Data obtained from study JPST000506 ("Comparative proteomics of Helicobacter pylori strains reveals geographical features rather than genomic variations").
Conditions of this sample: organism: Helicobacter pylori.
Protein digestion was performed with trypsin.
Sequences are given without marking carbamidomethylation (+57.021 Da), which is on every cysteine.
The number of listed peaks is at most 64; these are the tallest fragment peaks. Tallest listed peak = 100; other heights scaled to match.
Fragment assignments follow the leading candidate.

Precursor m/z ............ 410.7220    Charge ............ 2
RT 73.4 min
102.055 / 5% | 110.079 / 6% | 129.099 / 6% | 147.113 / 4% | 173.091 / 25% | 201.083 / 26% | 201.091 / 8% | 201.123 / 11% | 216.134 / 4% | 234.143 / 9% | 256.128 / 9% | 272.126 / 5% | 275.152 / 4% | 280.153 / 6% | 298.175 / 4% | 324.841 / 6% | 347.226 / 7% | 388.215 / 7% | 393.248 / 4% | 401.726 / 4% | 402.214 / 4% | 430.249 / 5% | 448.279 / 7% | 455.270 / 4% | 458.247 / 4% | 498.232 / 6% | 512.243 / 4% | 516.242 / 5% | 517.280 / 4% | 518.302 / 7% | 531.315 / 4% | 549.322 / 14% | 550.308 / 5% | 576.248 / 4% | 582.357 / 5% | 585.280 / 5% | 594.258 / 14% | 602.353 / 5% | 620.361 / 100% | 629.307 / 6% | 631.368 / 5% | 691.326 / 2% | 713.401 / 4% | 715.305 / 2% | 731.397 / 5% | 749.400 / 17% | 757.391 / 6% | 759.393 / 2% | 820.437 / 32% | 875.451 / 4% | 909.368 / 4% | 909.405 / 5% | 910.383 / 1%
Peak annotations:
- y1, 147.113
- y2, 234.143
- y3, 347.226
- y4, 448.279
- y5, 549.322
- y6, 620.361
- y7, 749.400
- b2, 201.091
- b3, 272.126
- y2-H2O, 216.134
- y5-H2O, 531.315
- y6-H2O, 602.353
- y7-H2O, 731.397
- a2, 173.091
- precursor-H2O 2+, 401.726
- precursor-NH3 2+, 402.214
- precursor, 820.437
- internal-LS, 201.123
- immonium E, 102.055
Best match: AEATTLSK
P(correct): 99%
Mods: none
Formula: C34H61N9O14
Monoisotopic mass: 819.4338 Da
Mass error: -5.3 ppm
Bond coverage: 7 of 7
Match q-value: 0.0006
Order not fixed by the main ion series: none